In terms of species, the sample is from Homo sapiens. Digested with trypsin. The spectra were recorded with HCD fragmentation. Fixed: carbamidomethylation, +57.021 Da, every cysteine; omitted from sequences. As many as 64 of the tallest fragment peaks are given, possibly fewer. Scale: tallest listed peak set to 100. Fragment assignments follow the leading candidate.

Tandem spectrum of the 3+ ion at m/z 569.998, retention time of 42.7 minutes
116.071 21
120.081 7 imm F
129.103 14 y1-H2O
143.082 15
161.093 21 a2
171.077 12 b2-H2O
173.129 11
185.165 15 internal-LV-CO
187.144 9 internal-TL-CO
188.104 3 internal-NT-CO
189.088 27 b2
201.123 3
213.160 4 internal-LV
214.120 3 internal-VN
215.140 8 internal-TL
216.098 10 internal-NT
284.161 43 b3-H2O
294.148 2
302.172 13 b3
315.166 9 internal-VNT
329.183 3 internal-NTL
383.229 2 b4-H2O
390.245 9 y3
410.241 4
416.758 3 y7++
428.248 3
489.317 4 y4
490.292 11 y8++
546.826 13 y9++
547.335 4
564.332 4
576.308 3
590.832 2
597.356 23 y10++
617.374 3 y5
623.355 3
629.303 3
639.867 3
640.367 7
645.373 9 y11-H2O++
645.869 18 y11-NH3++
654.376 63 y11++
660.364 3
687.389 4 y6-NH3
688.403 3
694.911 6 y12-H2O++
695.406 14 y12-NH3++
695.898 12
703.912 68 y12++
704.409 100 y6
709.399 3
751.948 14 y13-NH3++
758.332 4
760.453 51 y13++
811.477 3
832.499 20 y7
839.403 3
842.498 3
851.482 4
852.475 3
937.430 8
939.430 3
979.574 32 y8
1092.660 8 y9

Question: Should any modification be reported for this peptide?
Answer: Negative.

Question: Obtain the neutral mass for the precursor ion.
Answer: First m/z − 1.00728, then × 3: 1706.972 Da.

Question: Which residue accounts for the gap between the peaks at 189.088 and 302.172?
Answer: Here the gap is 113.084, a match for leucine or isoleucine (L/I) with its residue mass of 113.084.

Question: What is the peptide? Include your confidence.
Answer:
1) STLVNTLFKSQVSRK - 99%

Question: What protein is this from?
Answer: Neuronal-specific septin-3 (SEPTIN3, Q9UH03), residues 75 to 89.

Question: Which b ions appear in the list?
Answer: b2 and b3.